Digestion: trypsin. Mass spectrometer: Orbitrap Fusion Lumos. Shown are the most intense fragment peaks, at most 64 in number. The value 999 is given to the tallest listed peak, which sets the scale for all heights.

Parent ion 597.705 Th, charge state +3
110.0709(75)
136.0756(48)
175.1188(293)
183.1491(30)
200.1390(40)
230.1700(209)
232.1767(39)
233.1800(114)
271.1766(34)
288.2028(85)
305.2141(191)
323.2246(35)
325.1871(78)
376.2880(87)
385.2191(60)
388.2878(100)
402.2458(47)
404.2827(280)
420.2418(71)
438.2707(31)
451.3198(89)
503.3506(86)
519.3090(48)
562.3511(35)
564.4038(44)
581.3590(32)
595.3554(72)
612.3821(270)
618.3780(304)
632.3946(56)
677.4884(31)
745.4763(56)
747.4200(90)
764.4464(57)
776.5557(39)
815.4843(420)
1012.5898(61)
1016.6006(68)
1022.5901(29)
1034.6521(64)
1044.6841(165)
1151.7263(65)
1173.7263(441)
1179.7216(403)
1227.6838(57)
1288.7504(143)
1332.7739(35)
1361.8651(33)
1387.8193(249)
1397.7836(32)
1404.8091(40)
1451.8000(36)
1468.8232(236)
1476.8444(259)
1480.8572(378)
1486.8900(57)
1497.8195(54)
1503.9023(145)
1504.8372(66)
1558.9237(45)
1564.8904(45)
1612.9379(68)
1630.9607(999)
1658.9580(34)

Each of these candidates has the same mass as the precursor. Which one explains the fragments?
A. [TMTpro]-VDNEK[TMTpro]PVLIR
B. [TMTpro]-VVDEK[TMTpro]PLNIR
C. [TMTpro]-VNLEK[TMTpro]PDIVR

[TMTpro]-VVDEK[TMTpro]PLNIR, labeled B.

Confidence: 0.99
What each peak is: y1 at 175.1188; y2 at 288.2028; y3 at 402.2458; y5 at 612.3821; y6 at 1044.6841; y7 at 1173.7263; y8 at 1288.7504; y9 at 1387.8193; b1 at 404.2827; b2 at 503.3506; b3 at 618.3780; b4 at 747.4200; b5 at 1179.7216; b8 at 1503.9023; y2-NH3 at 271.1766; y3-NH3 at 385.2191; y5-NH3 at 595.3554; b5-H2O²⁺ at 581.3590; a1 at 376.2880; a5 at 1151.7263; internal PLN at 325.1871; internal PLNI at 438.2707; internal EK[TMTpro] at 562.3511; tag ion at 305.2141